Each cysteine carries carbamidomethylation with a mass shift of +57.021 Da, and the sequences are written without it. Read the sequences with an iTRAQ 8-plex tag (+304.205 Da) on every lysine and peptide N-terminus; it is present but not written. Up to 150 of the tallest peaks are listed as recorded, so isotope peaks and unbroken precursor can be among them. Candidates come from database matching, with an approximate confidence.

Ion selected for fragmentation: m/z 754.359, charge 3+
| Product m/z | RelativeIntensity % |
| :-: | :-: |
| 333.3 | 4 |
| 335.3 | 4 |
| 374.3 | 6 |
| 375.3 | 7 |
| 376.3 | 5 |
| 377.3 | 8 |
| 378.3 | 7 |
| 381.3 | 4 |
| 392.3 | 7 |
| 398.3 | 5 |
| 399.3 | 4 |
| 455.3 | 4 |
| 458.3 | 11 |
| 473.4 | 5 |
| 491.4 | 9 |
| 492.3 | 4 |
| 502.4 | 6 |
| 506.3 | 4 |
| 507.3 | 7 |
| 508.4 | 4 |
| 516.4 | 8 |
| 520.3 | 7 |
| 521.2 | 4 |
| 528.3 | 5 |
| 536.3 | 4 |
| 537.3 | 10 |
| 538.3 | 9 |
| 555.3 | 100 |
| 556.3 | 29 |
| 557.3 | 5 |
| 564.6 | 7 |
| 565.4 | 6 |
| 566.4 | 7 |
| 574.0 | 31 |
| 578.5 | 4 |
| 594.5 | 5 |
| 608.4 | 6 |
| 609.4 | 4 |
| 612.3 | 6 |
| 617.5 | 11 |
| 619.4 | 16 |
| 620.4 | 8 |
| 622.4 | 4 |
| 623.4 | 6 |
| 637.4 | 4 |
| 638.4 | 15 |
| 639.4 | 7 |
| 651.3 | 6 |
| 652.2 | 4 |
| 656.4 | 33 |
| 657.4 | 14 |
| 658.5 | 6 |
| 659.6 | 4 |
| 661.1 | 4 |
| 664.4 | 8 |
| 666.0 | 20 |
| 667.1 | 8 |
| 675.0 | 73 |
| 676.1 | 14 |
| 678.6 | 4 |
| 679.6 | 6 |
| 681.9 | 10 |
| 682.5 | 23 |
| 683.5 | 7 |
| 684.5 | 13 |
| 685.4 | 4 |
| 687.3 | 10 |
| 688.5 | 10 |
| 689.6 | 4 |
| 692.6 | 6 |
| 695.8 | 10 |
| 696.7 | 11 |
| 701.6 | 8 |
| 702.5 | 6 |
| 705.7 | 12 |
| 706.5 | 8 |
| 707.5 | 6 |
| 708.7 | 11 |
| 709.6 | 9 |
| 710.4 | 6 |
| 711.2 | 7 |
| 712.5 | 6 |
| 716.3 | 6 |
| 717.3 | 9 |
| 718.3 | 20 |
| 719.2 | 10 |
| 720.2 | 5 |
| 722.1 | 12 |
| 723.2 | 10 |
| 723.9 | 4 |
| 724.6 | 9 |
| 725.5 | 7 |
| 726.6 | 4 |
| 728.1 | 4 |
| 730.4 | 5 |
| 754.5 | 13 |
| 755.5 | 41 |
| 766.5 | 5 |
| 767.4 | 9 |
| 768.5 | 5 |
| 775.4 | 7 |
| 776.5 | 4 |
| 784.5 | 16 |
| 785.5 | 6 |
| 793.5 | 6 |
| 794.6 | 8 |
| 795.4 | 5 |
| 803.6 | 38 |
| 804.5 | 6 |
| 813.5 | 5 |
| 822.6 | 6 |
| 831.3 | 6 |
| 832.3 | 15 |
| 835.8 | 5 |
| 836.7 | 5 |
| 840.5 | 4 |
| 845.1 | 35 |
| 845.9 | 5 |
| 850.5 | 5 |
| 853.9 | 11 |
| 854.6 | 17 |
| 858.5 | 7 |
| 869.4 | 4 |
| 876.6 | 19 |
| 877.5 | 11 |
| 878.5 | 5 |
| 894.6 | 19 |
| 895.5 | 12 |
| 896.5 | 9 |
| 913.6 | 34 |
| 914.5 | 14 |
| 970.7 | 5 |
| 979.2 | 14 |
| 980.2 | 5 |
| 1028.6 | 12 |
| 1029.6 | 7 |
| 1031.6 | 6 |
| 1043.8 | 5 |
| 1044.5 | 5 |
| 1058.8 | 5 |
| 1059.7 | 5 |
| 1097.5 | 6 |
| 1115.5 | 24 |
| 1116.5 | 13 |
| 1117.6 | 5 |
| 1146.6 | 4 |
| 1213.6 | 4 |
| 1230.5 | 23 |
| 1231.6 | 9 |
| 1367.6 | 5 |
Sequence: SVQSSTHDSDEQTPPGER
Confidence in the match: 99%
Mods: only the fixed ones | Formula: C84[13C]7H145N28[15N]O38 | Calculated monoisotopic mass: 2260.0511 Da | Bond coverage: 13 of 17 | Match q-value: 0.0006 | Protein: Condensin-2 complex subunit D3 (Ncapd3, A0A140UHX3) | Residues: 521-538 | Order not fixed by the main ion series: P15-R18
Annotation:
ion	m/z
b1	392.3
y4	458.3
b2	491.4
b2 isotope	492.3
y5-H2O	537.3
y5	555.3
y5 isotope	556.3
b8 2+	574.0
b9 2+	617.5
b3	619.4
b3 isotope	620.4
y6	656.4
y6 isotope	657.4
b10-H2O 2+	666.0
b10 2+	675.0
y12 2+	684.5
y7-NH3	767.4
y7-NH3 isotope	768.5
y7	784.5
y7 isotope	785.5
b5	793.5
b12 2+	803.6
b13-H2O 2+	845.1
b13 2+	853.9
b6-H2O	876.6
b6	894.6
y8	913.6
y8 isotope	914.5
y9	1028.6
y9 isotope	1029.6
b7	1031.6
y10	1115.5
y10 isotope	1116.5
b8	1146.6
y11	1230.5
y11 isotope	1231.6
y12	1367.6

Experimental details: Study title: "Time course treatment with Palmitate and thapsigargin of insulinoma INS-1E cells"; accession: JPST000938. In terms of species, the sample is from Rattus rattus. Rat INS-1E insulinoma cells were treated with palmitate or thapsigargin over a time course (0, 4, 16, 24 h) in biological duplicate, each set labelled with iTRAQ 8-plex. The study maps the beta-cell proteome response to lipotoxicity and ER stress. The sample: material: INS-1E insulinoma cells; strain: INS-1E. Enzyme: trypsin. Measured on LTQ Orbitrap Velos (CID). The fragment scans are low resolution (about ±0.5 m/z).